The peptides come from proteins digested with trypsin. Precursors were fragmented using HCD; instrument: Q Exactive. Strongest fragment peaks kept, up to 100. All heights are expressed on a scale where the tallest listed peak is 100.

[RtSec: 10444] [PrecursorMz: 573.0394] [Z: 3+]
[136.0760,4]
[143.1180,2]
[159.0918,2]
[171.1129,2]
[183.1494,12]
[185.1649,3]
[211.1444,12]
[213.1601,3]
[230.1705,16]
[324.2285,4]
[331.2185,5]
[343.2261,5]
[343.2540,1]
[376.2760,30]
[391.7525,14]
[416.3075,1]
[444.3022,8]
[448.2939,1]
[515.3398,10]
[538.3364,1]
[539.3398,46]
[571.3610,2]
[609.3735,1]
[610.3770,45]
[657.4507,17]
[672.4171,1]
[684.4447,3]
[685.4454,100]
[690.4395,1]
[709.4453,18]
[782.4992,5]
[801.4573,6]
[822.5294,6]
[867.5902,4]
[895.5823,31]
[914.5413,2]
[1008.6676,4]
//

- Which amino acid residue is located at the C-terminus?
  K, that is, lysine.

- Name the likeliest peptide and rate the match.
  1. [+229.1629]-TLAGLPLLVAYK[+229.1629] (0.99)

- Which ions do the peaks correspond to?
  685.4454 [b5+], 539.3398 [y2+], 610.3770 [y3+], 895.5823 [b7+], 376.2760 [y1+], 709.4453 [y4+], 657.4507 [a5+], 230.1705 [whole tag], 183.1494 [int. LP-CO], 211.1444 [int. LP], 515.3398 [b3+], 444.3022 [b2+], 822.5294 [y5+], 782.4992 [b6+], 331.2185 [b1+], 867.5902 [a7+], 1008.6676 [b8+], 324.2285 [int. LPL], 136.0760 [imm. Y], 185.1649 [int. LV-CO], 213.1601 [int. LV], 143.1180 [int. GL-CO], 171.1129 [int. GL], 416.3075 [a2+]

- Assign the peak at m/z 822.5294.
  The signal at m/z 822.5294 corresponds to y5+, namely the last 5 residues (LVAYK), charge 1+.